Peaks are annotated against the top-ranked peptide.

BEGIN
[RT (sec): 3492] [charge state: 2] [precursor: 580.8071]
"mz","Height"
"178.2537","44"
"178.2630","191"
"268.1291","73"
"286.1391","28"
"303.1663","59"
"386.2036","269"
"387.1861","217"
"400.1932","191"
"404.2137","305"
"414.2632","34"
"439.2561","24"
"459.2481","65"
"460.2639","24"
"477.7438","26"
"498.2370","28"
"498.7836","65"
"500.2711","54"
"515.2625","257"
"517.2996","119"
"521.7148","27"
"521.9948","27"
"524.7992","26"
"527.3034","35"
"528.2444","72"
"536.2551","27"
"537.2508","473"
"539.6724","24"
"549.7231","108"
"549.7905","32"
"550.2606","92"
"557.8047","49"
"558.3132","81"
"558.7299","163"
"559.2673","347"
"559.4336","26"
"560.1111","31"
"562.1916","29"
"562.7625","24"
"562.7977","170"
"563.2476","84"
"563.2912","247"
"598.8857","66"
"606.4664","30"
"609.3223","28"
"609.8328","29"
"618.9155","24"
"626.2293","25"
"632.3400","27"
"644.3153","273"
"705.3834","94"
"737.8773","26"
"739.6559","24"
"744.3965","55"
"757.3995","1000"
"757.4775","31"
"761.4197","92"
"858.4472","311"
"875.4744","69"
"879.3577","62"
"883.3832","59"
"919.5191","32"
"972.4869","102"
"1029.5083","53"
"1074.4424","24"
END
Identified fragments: 757.3995 (b6); 858.4472 (b7); 404.2137 (y4); 644.3153 (b5); 386.2036 (y4-H2O); 515.2625 (b9^2+); 387.1861 (y4-NH3); 400.1932 (b3); 517.2996 (y5); 972.4869 (b8); 761.4197 (y7); 303.1663 (y3); 744.3965 (y7-NH3); 500.2711 (y5-NH3); 1029.5083 (b9); 286.1391 (y3-NH3); 477.7438 (b8-H2O^2+)
Top candidate: RENPFLTNGI
Posterior probability: 0.99
Competing matches: -
PTMs: none; Calculated monoisotopic mass: 1159.5986 Da; Cleavages seen: 6 of 9; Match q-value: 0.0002; Protein match: Disabled homolog 2 (DAB2, P98082); Position in protein: 251-260; Order taken from the database: R1-N3, P4-F5

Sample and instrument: Sample origin: Homo sapiens. Recorded for this sample: material: brain tumor tissue; clinical group: medulloblastoma; extract: HLA class I immunoprecipitation (W6/32). Was there a digestion step? No, the peptides were measured without protease treatment. Run on Orbitrap Fusion Lumos, fragmented with CID.